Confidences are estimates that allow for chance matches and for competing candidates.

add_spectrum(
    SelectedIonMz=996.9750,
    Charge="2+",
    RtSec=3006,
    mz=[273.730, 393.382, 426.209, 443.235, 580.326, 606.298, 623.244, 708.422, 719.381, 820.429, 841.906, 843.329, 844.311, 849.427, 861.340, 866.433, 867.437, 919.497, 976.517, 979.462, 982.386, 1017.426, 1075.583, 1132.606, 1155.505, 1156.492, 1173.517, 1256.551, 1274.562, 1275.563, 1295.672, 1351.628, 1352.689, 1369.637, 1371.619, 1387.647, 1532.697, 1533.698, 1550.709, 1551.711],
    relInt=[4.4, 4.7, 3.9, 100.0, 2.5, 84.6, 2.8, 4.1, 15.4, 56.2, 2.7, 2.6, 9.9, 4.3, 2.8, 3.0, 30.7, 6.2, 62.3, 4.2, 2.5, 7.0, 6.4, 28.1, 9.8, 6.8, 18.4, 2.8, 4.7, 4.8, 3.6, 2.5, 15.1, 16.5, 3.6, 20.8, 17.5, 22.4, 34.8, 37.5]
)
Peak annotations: 426.209 (y4-17) | 443.235 (y4) | 606.298 (y5) | 623.244 (b5-18) | 719.381 (y6) | 820.429 (y7) | 841.906 (y16^2) | 843.329 (b7-18) | 844.311 (b7-17) | 861.340 (b7) | 919.497 (y8) | 976.517 (y9) | 1017.426 (b9) | 1075.583 (y10) | 1132.606 (y11) | 1155.505 (b11-18) | 1156.492 (b11-17) | 1173.517 (b11) | 1256.551 (b12-18) | 1274.562 (b12) | 1275.563 (b12 M+1) | 1295.672 (y12) | 1352.689 (y13) | 1369.637 (b13-18) | 1387.647 (b13) | 1532.697 (b14-18) | 1533.698 (b14-18 M+1) | 1550.709 (b14) | 1551.711 (b14 M+1)
Peptide: FYNSEGYGVGVTLYPNGR (high)
Formula: C91H129N23O28; Calculated mass: 1991.9377 Da; Precursor error: -1.2 ppm; Matched intensity: 90%; Cleavages seen: 11 of 17; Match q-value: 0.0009; Protein match: Meprin A subunit alpha (Mep1a, P28825); Residues: 458-475; Species: Mus musculus; Stretches of unproven order: F1-Y2, N3-E5, P15-R18

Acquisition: The sample was prepared from Mus musculus. The sample: genotype: humanized sickle cell disease (Townes); material: urinary exosomes. enzyme=trypsin. MS2 spectra: CID, acquired on LTQ Orbitrap.